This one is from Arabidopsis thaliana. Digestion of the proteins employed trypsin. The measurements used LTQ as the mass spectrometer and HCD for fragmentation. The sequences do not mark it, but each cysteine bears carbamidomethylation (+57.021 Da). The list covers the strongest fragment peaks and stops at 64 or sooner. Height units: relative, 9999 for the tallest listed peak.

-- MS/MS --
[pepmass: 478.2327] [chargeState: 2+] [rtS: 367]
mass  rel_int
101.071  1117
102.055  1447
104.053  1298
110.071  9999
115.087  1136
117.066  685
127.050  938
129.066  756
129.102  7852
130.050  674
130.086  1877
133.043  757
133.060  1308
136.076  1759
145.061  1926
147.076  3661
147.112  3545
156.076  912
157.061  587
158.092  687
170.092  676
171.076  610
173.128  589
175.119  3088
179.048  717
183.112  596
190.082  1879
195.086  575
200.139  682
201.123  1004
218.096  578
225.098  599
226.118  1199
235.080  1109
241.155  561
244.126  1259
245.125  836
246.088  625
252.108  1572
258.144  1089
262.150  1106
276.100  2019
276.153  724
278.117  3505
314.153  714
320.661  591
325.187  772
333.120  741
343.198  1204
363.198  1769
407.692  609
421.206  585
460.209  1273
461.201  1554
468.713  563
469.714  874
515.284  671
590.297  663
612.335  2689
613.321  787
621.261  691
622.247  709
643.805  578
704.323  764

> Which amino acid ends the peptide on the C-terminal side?
It is lysine (K).

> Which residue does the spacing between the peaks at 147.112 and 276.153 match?
The peaks are 129.041 apart, matching glutamate (E) with residue mass 129.043.

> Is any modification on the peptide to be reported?
None.

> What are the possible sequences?
NHAEDIEK
Confidence in the match: fairly confident
Other candidates: none found

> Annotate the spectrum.
imm(E) at 102.055, imm(H) at 110.071, y1-H2O at 129.102, y1-NH3 at 130.086, y1 at 147.112, b2-NH3 at 235.080, y4-NH3 2+ at 244.126, b2 at 252.108, y2-H2O at 258.144, y2 at 276.153, y7 2+ at 421.206, p-NH3 2+ at 469.714

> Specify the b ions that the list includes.
b2.

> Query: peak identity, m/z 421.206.
m/z: 421.206 | Ion: y7 2+ | Description: the last 7 residues (HAEDIEK), charge 2+